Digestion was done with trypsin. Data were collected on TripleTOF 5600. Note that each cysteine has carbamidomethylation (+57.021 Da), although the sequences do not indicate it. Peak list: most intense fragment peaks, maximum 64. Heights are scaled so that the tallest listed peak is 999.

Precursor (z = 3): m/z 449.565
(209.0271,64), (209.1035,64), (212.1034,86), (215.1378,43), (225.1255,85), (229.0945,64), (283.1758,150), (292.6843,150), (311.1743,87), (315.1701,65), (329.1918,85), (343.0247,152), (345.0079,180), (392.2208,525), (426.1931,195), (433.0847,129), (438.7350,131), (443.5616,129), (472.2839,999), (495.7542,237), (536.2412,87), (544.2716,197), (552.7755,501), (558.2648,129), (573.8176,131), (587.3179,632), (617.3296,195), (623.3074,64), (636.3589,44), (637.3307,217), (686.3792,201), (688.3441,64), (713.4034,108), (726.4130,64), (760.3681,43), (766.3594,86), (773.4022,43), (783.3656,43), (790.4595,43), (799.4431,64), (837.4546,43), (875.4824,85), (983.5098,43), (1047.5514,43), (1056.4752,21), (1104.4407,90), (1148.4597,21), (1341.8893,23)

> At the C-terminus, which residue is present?
Arginine, R.

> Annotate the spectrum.
  329.1918 y(3)
  292.6843 y(5)++
  713.4034 y(6)
  438.7350 y(7)++
  495.7542 y(8)++
  552.7755 y(9)++
  558.2648 b(9)++
  544.2716 y(9)-NH3++
  225.1255 b(2)-H2O
  215.1378 a(2)
  443.5616 precursor-H2O+++

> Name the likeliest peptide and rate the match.
ELNNYEVRPGR
Posterior probability: 99%